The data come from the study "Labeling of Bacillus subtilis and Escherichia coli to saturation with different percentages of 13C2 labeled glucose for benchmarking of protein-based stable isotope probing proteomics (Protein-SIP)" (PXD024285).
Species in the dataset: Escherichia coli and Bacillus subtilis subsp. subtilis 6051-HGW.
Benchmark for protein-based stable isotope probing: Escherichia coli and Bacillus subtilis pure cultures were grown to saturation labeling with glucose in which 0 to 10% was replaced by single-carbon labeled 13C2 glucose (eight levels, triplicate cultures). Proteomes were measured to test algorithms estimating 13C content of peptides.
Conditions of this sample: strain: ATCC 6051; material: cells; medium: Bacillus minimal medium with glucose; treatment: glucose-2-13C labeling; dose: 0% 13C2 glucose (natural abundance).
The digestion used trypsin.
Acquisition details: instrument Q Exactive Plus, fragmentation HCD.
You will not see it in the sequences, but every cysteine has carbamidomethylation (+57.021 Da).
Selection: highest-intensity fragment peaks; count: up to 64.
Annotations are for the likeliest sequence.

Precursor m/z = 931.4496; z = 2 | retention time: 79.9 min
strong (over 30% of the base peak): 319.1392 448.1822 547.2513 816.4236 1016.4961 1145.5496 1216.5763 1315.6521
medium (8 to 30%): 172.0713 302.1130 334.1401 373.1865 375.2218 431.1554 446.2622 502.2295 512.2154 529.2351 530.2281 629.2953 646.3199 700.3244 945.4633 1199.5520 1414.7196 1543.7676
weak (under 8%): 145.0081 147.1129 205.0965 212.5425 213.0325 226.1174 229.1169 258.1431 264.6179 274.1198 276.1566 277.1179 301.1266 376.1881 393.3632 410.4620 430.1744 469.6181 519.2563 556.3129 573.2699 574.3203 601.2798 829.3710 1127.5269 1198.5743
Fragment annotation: 147.11 (y1), 276.16 (y2), 375.22 (y3), 446.26 (y4), 574.32 (y5), 816.42 (y8), 945.46 (y9), 1016.50 (y10), 1145.55 (y11), 573.27 (y11^2), 1216.58 (y12), 1315.65 (y13), 1414.72 (y14), 1543.77 (y15), 172.07 (b2), 319.14 (b3), 448.18 (b4), 547.25 (b5), 646.32 (b6), 258.14 (y2-18), 556.31 (y5-18), 1127.53 (y11-18), 1198.57 (y12-18), 301.13 (b3-18), 302.11 (b3-17), 430.17 (b4-18), 431.16 (b4-17), 529.24 (b5-18), 530.23 (b5-17), 629.30 (b6-17), 700.32 (b7-17), 829.37 (b8-17), 1199.55 (b12-18), 519.26 (a5), 205.10 (internal GF), 229.12 (internal EV), 277.12 (internal FE), 334.14 (internal GFE), 376.19 (internal FEV)
ID: NGFEVVAEAENGAQAVEK - secure
Precursor error: -0.4 ppm
Share of listed intensity explained: 89%
Cleavages seen: 14 of 17
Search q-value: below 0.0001
Measured neutral mass: 1860.885 Da
Order not fixed by the main ion series: N1-G2, N11-A13